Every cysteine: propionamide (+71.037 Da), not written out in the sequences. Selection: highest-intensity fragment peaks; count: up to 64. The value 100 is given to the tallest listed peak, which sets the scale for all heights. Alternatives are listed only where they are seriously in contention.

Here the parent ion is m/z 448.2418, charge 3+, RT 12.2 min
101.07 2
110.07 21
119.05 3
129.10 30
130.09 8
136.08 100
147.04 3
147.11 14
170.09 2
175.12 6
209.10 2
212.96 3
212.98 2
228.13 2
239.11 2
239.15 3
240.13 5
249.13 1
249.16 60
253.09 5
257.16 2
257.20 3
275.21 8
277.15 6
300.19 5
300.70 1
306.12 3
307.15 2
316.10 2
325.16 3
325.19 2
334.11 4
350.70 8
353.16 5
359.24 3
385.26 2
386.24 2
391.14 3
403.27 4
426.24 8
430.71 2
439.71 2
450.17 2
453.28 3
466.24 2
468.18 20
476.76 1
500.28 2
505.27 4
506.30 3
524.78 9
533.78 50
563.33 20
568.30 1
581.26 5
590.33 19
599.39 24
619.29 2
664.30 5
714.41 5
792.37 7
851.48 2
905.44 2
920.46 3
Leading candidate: YLGGTHDPVQKK (very high)
PTMs: none; Theoretical neutral mass: 1341.7041 Da; Share of listed intensity explained: 74%; Cleavages seen: 9 of 11; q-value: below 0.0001; Protein match: Carboxylic ester hydrolase (BREH1, F6RL89); Position in protein: 403-414; Order taken from the database: G4-T5, P8-V9
Assignments: imm. Q 101.07 | imm. H 110.07 | y1-18 129.10 | y1-17 130.09 | imm. Y 136.08 | y1 147.11 | internal VQ 228.13 | internal TH 239.11 | a2 249.16 | internal HD 253.09 | internal QK 257.16 | y2-18 257.20 | y2 275.21 | b2 277.15 | y5^2 300.19 | internal GGTH 353.16 | y3-18 385.26 | y3-17 386.24 | y3 403.27 | y7^2 426.24 | internal PVQK 453.28 | y9^2 505.27 | y10-18^2 524.78 | y10^2 533.78 | y11^2 590.33 | y5 599.39 | y6 714.41

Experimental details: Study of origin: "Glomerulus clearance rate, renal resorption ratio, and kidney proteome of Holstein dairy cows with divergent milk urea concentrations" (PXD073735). Taxonomy: Bos taurus. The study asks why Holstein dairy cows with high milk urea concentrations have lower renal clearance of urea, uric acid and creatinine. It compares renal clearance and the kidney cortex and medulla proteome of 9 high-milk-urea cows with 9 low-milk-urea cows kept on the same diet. The peptides come from proteins digested with trypsin. Instrument for these spectra: Q Exactive HF.